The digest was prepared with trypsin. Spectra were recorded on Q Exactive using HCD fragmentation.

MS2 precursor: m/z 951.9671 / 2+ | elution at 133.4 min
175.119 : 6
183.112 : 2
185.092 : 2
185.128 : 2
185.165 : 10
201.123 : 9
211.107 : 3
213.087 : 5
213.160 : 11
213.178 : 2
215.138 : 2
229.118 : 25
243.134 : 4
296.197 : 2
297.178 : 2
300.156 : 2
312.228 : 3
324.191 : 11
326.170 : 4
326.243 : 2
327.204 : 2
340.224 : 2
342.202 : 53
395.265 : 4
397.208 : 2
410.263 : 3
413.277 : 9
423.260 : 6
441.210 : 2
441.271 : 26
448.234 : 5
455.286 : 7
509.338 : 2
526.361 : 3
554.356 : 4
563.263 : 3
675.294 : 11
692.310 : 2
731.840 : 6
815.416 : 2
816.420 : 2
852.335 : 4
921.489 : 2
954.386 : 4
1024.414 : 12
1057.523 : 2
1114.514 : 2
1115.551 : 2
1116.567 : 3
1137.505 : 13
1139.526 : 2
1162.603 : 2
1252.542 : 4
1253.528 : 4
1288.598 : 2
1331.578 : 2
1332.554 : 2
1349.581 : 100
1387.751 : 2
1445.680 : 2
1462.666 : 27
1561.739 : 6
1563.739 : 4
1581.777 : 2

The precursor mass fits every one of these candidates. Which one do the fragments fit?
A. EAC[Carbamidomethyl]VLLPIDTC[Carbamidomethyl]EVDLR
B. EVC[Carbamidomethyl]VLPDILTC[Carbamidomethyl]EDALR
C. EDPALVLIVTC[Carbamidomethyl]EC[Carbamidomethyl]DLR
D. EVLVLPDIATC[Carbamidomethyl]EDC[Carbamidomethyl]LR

D = EVLVLPDIATC[Carbamidomethyl]EDC[Carbamidomethyl]LR. Counting the matched b and y ions gives 1 for A, 2 for B, 4 for C and 17 for D.

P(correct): 99%
Assigned peaks: 175.119 y_1 | 448.234 y_3 | 563.263 y_4 | 692.310 y_5 | 852.335 y_6 | 1024.414 y_8 | 1137.505 y_9 | 1252.542 y_10 | 1349.581 y_11 | 675.294 y_11++ | 1462.666 y_12 | 731.840 y_12++ | 1561.739 y_13 | 229.118 b_2 | 342.202 b_3 | 441.271 b_4 | 554.356 b_5 | 1331.578 y_11-H2O | 1332.554 y_11-NH3 | 211.107 b_2-H2O | 324.191 b_3-H2O | 423.260 b_4-H2O | 201.123 a_2 | 413.277 a_4 | 526.361 a_5 | 185.092 internal PD-CO | 185.128 internal IA | 185.165 internal VL-CO | 213.087 internal PD | 213.160 internal VL | 300.156 internal DIA | 312.228 internal VLV | 326.170 internal LPD | 326.243 internal LVL | 397.208 internal PDIA